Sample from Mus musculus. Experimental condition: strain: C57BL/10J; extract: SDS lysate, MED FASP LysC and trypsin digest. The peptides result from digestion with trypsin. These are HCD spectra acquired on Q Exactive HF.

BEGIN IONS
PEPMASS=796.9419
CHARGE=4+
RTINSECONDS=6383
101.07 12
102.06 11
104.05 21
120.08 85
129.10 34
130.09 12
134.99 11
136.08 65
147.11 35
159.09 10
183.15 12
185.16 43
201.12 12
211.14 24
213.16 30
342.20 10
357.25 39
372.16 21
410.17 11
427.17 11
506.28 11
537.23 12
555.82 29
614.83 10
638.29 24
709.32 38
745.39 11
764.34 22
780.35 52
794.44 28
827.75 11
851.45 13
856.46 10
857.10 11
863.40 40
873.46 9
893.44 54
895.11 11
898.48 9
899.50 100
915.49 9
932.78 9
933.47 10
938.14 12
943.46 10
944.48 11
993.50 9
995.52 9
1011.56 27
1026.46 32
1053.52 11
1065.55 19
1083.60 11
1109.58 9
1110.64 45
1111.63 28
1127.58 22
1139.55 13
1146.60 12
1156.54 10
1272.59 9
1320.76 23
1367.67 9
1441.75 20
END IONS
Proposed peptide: LVEISRAQNVPLPVSTLVEFVIAATDCTAK
Estimated confidence: high
Modified residues: none
Theoretical neutral mass: 3183.7213 Da
Precursor error: +5.4 ppm
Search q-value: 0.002
Protein: Alpha-2-HS-glycoprotein (Ahsg, P29699)
Position in protein: 182-211
Precursor neutral mass: 3183.738 Da
Ions assigned: y1 at 147.11; y5 at 537.23; y6 at 638.29; y7 at 709.32; y8 at 780.35; y9 at 893.44; y13 at 1367.67; b2 at 213.16; b3 at 342.20; b9 at 1011.56; b9²⁺ at 506.28; b10 at 1110.64; b10²⁺ at 555.82; b12 at 1320.76; y1-H2O at 129.10; y1-NH3 at 130.09; y2-NH3 at 201.12; a2 at 185.16; immonium Q at 101.07; immonium E at 102.06; immonium F at 120.08